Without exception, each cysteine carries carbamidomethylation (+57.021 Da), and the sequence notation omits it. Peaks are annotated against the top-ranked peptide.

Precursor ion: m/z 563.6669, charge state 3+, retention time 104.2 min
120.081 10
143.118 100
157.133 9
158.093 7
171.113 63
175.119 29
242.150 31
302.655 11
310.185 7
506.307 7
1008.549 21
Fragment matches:
- 175.119: y_1
- 506.307: y_4
- 1008.549: y_8
- 171.113: b_2
- 242.150: b_3
- 158.093: y_1-NH3
- 143.118: a_2
- 120.081: Imm-F
Call: GIALIGRPLYEAFIR
Est. probability: 90%
Chemical formula: C80H129N21O19 | Theoretical neutral mass: 1687.9774 Da | Mass error: +0.9 ppm | Cleavages seen: 5 of 14 | Order not shown by the fragments: G1-I2, L4-R7, P8-E11, A12-I14

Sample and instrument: Organism of origin: Microbacterium sp. LEw-1055. Recorded for this sample: strain: Viu22. Proteolysis was carried out with trypsin. The measurements were made on Q Exactive HF.